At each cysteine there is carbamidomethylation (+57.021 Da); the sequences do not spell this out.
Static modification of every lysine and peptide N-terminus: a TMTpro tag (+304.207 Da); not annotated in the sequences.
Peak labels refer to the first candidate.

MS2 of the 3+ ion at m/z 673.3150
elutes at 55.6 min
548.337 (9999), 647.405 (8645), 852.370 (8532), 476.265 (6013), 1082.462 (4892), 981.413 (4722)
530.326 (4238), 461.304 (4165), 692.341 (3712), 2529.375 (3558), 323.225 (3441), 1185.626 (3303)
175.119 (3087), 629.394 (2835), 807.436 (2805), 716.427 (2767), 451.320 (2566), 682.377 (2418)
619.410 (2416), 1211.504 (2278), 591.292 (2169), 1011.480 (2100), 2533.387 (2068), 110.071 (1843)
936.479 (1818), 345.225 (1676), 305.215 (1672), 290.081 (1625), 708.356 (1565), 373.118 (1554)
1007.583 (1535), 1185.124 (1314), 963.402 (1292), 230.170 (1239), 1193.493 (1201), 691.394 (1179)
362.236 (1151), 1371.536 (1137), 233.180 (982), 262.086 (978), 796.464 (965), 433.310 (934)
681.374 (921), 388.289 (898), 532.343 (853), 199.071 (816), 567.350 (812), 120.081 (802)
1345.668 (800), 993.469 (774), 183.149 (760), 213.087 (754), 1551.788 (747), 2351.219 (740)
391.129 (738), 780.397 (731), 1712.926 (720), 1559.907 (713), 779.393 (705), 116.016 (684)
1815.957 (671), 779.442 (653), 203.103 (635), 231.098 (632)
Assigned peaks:
175.12 y1+ +R
345.23 y3+ +GL
476.27 y4+ +M
591.29 y5+ +D
692.34 y6+ +T
852.37 y7+ +C
981.41 y8+ +E
1082.46 y9+ +T
1211.50 y10+ +E
1371.54 y11+ +C
362.24 b1+ +G
461.30 b2+ +V
548.34 b3+ +S
647.41 b4+ +V
807.44 b5+ +C
936.48 b6+ +E
963.40 y8-H2O+
1193.49 y10-H2O+
530.33 b3-H2O+
629.39 b4-H2O+
433.31 a2+
619.41 a4+
779.44 a5+
203.10 int ET-CO
213.09 int ET-H2O
231.10 int ET
262.09 int CT
290.08 int CE
373.12 int CET-H2O
391.13 int CET
305.22 intact tag
Sequence: GVSVCETECTDMGLR - 99%
Formula: C74[13C]7H137N21[15N]2O30S3
Monoisotopic mass: 2016.9239 Da
Precursor error: -0.4 ppm
Explained intensity: 66%
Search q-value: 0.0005
Taxon: Rattus norvegicus

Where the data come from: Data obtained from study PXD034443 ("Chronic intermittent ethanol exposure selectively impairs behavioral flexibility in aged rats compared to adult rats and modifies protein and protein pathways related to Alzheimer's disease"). Sample source (organism): Rattus norvegicus. Sample details: material: hippocampus; time: aged (70 weeks old at start); tmt mix: ethanol gavage and water gavage rats; fraction: 13. Digestion: trypsin. Data acquired on Q Exactive HF.